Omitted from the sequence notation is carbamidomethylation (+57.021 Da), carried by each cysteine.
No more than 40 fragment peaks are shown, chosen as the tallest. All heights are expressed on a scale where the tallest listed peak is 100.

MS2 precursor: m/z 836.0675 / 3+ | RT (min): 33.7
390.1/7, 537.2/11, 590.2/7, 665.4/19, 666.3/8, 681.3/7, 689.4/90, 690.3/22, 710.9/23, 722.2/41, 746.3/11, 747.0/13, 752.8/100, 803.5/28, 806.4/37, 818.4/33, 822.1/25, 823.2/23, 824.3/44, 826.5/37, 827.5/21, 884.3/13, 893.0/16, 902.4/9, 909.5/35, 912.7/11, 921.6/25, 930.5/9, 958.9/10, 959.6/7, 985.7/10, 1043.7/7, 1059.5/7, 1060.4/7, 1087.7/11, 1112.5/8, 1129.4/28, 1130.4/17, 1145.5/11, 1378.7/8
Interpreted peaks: {"y4": 390.1, "y5": 537.2, "y7": 665.4, "y7 isotope": 666.3, "y15++": 689.4, "y8": 722.2, "y16++": 746.3, "y9-NH3": 818.4, "b18++": 893.0, "b9": 902.4, "y19++": 909.5, "b19-H2O++": 912.7, "b19++": 921.6, "y20++": 958.9, "b21++": 985.7, "b22++": 1059.5, "b23++": 1087.7, "b11-NH3": 1112.5, "b11": 1129.4, "b11 isotope": 1130.4}
Call: GSDCGLVNVNIPTSGAEIGGAFGGEK
Match probability: 0.90
Modified residues: only the fixed ones
Precursor mass error: +0.0 ppm
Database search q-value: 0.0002

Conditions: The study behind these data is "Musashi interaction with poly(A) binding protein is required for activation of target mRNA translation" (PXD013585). The specimen is from Xenopus laevis. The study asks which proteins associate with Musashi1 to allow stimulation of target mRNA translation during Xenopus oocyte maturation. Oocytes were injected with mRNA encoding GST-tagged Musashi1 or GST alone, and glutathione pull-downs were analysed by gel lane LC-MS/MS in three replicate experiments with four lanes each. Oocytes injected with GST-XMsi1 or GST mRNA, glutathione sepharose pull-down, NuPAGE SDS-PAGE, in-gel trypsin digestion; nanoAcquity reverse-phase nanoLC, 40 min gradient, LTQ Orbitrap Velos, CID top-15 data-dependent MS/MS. Sample conditions: material: oocytes; extract: glutathione pull-down, in-gel tryptic digest. Protease used: trypsin. The mass spectrometer was LTQ Orbitrap Velos. Fragment masses are of low resolution, good to about 0.5 m/z.